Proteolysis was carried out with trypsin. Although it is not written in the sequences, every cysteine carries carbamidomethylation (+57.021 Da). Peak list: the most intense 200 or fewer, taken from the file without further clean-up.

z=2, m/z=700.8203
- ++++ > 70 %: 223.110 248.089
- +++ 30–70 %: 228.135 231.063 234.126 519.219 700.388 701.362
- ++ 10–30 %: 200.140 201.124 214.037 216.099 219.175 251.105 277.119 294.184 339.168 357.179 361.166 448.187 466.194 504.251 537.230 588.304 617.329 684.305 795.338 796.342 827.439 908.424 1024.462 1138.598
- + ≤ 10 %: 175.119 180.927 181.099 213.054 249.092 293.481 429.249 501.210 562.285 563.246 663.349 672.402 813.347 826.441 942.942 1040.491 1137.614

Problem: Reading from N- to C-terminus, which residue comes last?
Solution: D, that is, aspartate.

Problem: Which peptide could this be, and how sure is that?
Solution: SYNTAFELNIND
Probability: 0.99

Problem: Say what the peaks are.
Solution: internal LN-CO (200.140); internal NT (216.099); a2+ (223.110); internal LN (228.135); y2-NH3+ (231.063); y2+ (248.089); y2+ isotope (249.092); b2+ (251.105); internal FE (277.119); internal ELN-H2O (339.168); internal ELN (357.179); y3+ (361.166); b4-H2O+ (448.187); b4+ (466.194); internal FELN (504.251); b5-H2O+ (519.219); b5+ (537.230); y5+ (588.304); b6+ (684.305); b7-H2O+ (795.338); b7+ (813.347); b8-H2O+ (908.424); b9+ (1040.491)

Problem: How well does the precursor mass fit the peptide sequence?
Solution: Referenced to the computed m/z of 700.8201, the error is +0.3 ppm.

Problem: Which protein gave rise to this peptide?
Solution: Interleukin-36 gamma (IL36G, Q9NZH8), residues 158 to 169.